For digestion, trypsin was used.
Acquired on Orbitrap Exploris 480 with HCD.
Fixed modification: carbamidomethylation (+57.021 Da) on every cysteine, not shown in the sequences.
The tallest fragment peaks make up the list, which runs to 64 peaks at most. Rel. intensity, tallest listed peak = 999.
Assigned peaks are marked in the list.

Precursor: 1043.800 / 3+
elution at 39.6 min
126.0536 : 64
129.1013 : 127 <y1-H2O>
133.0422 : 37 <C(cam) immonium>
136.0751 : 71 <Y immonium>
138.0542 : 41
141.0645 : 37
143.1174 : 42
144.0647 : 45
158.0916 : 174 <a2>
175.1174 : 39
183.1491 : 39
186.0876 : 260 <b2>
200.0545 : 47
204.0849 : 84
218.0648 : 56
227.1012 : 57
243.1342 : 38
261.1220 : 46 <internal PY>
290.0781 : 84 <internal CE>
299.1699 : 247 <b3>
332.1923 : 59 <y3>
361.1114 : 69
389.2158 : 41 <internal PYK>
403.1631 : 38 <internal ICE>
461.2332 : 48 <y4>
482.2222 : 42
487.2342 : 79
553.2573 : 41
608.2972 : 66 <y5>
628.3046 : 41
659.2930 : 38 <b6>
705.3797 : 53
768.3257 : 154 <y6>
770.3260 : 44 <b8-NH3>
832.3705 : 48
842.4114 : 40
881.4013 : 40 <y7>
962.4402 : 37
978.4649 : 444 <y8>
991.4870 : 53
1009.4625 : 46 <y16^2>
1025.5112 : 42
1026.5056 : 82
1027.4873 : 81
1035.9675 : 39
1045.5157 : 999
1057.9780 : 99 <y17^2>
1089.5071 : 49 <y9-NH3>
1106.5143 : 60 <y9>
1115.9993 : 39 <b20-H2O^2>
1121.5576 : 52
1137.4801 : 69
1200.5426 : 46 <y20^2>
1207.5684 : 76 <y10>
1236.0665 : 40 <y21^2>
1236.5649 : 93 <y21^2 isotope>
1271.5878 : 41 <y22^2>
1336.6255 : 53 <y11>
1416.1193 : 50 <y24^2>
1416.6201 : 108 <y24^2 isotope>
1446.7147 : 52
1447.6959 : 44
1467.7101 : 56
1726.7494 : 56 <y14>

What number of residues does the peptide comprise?
Its length is 27 residues.

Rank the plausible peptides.
NAICEAAGLDPYKTCEETQPICFENAK
P(correct): 0.99

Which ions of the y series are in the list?
y3, y4, y5, y6, y7, y8, y9, y10, y11, y14, y16, y17, y20, y21, y22 and y24.

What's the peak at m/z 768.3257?
The annotation at m/z 768.3257 is y6, which stands for the last 6 residues (CFENAK), charge 1+.

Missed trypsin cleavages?
The number of missed sites is 1: after K13.

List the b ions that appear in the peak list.
b2, b3 and b6.